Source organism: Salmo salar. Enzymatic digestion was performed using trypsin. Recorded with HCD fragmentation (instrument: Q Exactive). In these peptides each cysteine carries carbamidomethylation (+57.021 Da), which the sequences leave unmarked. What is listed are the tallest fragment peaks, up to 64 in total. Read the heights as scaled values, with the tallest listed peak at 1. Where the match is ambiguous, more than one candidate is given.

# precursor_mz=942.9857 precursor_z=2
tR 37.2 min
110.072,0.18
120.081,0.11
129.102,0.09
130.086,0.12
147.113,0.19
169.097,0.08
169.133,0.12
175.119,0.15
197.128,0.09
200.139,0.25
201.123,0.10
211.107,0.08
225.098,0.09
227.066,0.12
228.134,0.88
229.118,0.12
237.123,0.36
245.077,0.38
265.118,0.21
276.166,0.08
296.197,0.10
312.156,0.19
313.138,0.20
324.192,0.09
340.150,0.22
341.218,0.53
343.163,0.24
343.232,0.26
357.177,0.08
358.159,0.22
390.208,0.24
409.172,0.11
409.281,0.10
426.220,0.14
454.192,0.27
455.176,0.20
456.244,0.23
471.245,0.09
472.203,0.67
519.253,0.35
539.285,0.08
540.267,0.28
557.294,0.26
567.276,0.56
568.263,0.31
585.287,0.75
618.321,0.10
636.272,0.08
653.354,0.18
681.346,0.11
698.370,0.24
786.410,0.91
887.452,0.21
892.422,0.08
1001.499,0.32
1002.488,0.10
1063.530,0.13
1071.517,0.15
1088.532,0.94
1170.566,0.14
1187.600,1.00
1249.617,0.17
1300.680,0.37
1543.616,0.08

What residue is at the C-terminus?
Arginine [R].

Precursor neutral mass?
1883.957 Da, i.e. (m/z − 1.00728) × 2.

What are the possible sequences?
EDINLIVSNTPAVENTR
Confidence: 99%

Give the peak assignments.
1187.600 -> y11, 1088.532 -> y10, 786.410 -> y7, 228.134 -> internal IN, 585.287 -> b5, 472.203 -> b4, 567.276 -> b5-H2O, 341.218 -> internal INL, 245.077 -> b2, 1300.680 -> y12, 519.253 -> y4, 1001.499 -> y9, 568.263 -> b5-NH3, 454.192 -> b4-H2O, 557.294 -> a5, 200.139 -> internal IN-CO, 390.208 -> y3, 698.370 -> b6, 343.163 -> internal DIN, 456.244 -> internal DINL, 340.150 -> b3-H2O, 358.159 -> b3, 887.452 -> y8, 455.176 -> b4-NH3, 175.119 -> y1, 1170.566 -> y11-NH3, 229.118 -> internal DI, 227.066 -> b2-H2O, 681.346 -> b6-NH3, 618.321 -> y5, 201.123 -> internal DI-CO, 276.166 -> y2, 169.097 -> internal PA

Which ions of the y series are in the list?
y1, y2, y3, y4, y5, y7, y8, y9, y10, y11 and y12.

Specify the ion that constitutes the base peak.
Identity of m/z 1187.600: y11 - the last 11 residues (VSNTPAVENTR), charge 1+.

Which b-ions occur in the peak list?
b2, b3, b4, b5 and b6.

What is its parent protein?
Alpha-2-macroglobulin (LOC106612537, A0ABM3FAY5), residues 429 to 445 (shared; other genes: 1).